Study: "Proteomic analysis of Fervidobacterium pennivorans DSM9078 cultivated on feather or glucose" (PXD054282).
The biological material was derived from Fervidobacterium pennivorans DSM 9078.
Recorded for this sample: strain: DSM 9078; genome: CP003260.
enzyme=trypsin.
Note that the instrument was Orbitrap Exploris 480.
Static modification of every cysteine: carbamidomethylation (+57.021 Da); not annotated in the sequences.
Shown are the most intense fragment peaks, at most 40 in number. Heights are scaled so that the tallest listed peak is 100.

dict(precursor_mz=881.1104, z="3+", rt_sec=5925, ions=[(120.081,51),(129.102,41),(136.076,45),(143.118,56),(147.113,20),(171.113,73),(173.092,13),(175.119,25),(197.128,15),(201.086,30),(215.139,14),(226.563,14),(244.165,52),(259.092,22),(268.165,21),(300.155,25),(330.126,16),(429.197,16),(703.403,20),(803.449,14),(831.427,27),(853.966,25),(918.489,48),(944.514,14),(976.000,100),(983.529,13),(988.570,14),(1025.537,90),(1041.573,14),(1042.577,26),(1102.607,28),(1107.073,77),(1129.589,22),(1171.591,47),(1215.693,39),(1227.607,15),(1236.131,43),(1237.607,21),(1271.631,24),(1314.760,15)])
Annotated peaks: 175.119: y1 +R, 703.403: y11 2+, 803.449: y13 2+ +AE, 853.966: y14 2+ +T, 918.489: y15 2+ +E, 976.000: y16 2+ +D, 1025.537: y17 2+ +V, 1107.073: y18 2+ +Y, 1171.591: y19 2+ +E, 1271.631: y21 2+ +AE, 171.113: b2 +VA, 300.155: b3 +E, 429.197: b4 +E, 1227.607: y20-NH3 2+, 143.118: a2, 173.092: int. TA, 201.086: int. AE, 259.092: int. EE, 120.081: immonium F, 136.076: immonium Y
Possible peptides: {"VAEEYVDETAEKRFEEIMALIR": "secure"}
Modified residues: none
Molecular formula: C116H185N29O39S
Calculated monoisotopic mass: 2640.3105 Da
Matched intensity: 64%
Protein's organism: Fervidobacterium pennivorans